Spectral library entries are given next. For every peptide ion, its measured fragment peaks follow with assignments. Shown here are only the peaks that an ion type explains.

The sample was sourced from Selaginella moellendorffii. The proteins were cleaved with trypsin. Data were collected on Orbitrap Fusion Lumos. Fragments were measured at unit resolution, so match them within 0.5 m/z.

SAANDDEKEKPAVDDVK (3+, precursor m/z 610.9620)
246.2 : 7 y2
545.0 : 4 b10++
558.6 : 19 y15+++
593.2 : 12 b11++
686.8 : 5 y12++
743.5 : 17 y7
744.6 : 19 y13++
793.7 : 100 b15++
801.8 : 15 y14++
837.3 : 44 y15++
842.9 : 4 b16++
Reliability: 0.99

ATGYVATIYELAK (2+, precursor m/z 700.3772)
365.3 : 11 a4
393.3 : 10 b4
460.4 : 9 y4
464.4 : 8 a5
474.4 : 12 b5-H2O
492.4 : 23 b5
545.4 : 11 b6-H2O
563.5 : 12 b6
623.5 : 35 y5
624.5 : 9 y5 isotope
646.4 : 12 b7-H2O
691.7 : 63 precursor-H2O++
736.7 : 20 y6
759.6 : 16 b8-H2O
777.6 : 13 b8
837.7 : 50 y7
838.7 : 15 y7 isotope
908.7 : 100 y8
909.7 : 32 y8 isotope
1007.8 : 66 y9
1008.8 : 24 y9 isotope
1227.9 : 20 y11
1229.0 : 9 y11 isotope
Reliability: 0.99

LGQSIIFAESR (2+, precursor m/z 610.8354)
262.3 : 7 y2
409.5 : 52 y7-H2O++
462.4 : 15 y4
481.5 : 16 b5-H2O
499.4 : 17 b5
526.0 : 11 y9++
592.6 : 7 y5-NH3
602.2 : 35 precursor-H2O++
722.6 : 100 y6
723.6 : 28 y6 isotope
759.6 : 10 b7
922.7 : 21 y8
923.7 : 9 y8 isotope
Reliability: 0.99

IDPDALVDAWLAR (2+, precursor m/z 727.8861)
512.4 : 5 b5
545.5 : 6 y4
614.2 : 100 y11++
616.6 : 7 y5
625.5 : 9 b6
671.7 : 3 y12++
830.7 : 17 y7
831.7 : 8 y7 isotope
910.8 : 8 b9
943.8 : 9 y8
944.8 : 4 y8 isotope
1014.8 : 4 y9
1096.8 : 4 b10
1226.9 : 5 y11
1280.9 : 3 b12
Reliability: 0.99

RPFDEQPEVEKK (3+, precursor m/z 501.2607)
275.3 : 16 y2
365.4 : 64 y6++
387.4 : 20 b6++ or y3-NH3
516.4 : 32 b4
614.3 : 32 b10++
625.0 : 17 y10++
645.5 : 45 b5
646.4 : 17 b5 isotope
678.6 : 16 b11++
729.5 : 100 y6
730.6 : 42 y6 isotope
773.6 : 67 b6
774.6 : 31 b6 isotope
Reliability: 0.95